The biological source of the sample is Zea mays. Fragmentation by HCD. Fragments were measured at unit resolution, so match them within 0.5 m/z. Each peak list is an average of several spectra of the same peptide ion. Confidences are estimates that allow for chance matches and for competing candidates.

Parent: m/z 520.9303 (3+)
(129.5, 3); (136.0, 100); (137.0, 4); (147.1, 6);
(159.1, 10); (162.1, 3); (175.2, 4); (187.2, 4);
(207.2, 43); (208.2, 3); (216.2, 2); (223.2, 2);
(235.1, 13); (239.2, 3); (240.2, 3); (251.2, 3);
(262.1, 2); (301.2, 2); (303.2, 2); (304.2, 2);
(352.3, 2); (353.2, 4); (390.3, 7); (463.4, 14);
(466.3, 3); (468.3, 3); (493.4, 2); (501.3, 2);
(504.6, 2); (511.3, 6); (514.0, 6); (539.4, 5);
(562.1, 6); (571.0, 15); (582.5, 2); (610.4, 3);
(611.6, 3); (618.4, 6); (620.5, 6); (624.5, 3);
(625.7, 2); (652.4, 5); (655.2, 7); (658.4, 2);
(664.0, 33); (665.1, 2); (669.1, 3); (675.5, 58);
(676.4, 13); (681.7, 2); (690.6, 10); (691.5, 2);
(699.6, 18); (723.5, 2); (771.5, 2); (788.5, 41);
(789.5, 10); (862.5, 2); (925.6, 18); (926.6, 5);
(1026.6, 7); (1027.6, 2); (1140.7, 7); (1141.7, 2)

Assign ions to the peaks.
175.2	y1 +R
262.1	y2 +S
390.3	y3 +Q
675.5	y6 +GVE
788.5	y7 +L
925.6	y8 +H
1026.6	y9 +T
514.0	y9++
1140.7	y10 +N
571.0	y10++
620.5	y11++ +V
664.0	y12++ +S
699.6	y13++ +A
235.1	b2 +YA
690.6	y13-H2O++
304.2	b3-H2O
207.2	a2
463.4	y8++ or b9-H2O++
136.0	imm(Y)
676.4	y6 isotope
789.5	y7 isotope
926.6	y8 isotope
1027.6	y9 isotope
1141.7	y10 isotope

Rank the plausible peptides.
{"YASVNTHLGVEQSR": "99%"}

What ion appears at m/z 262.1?
m/z 262.1, ion y2, the last 2 residues (SR), charge 1+.

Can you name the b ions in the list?
b2.

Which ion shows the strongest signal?
m/z 136.0, ion imm(Y), the immonium ion of tyrosine.

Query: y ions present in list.
y1, y2, y3, y6, y7, y8, y9, y10, y11, y12 and y13.